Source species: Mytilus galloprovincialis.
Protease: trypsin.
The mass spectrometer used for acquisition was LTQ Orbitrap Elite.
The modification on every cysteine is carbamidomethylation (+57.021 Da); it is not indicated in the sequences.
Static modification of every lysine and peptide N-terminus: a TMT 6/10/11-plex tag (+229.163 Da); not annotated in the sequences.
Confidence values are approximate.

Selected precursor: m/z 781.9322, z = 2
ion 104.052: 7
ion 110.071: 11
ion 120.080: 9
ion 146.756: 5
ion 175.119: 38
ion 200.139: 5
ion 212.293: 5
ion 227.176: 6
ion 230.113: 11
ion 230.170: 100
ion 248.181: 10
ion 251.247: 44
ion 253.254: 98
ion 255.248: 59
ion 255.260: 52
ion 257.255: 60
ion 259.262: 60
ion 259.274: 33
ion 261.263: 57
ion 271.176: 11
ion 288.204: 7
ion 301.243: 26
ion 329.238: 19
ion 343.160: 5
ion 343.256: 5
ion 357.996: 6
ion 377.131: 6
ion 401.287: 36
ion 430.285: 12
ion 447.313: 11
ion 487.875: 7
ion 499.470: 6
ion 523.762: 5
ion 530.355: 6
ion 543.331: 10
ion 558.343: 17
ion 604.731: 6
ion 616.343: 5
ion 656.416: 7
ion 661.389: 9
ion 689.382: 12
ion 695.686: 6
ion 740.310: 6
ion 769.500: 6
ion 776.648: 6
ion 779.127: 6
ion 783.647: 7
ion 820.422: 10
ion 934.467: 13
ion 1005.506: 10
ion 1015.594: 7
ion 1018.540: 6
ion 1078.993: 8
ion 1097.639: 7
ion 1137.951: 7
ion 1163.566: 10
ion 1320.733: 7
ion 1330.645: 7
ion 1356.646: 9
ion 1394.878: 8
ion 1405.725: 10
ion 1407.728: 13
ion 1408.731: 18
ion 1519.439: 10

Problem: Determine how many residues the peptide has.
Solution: 11 residues long.

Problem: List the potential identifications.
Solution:
1. VTQMMNIDLLR (prob. 99%)

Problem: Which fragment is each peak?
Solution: 104.052 [imm. M], 175.119 [y1], 230.170 [intact tag], 271.176 [y2-NH3], 288.204 [y2], 301.243 [a1], 329.238 [b1], 343.160 [int. NID], 377.131 [int. MMN], 401.287 [y3], 430.285 [b2], 530.355 [a3], 558.343 [b3], 661.389 [a4], 689.382 [b4], 820.422 [b5], 934.467 [b6]

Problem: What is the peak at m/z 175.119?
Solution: The m/z 175.119 peak is y1, meaning the last residue (R), charge 1+.

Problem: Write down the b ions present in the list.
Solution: b1, b2, b3, b4, b5 and b6.

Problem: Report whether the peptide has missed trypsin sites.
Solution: None present.

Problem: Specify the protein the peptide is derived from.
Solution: Cytoplasmic dynein 2 heavy chain 1 (MGAL_10B034164, A0A8B6GUP3), residues 145 to 155.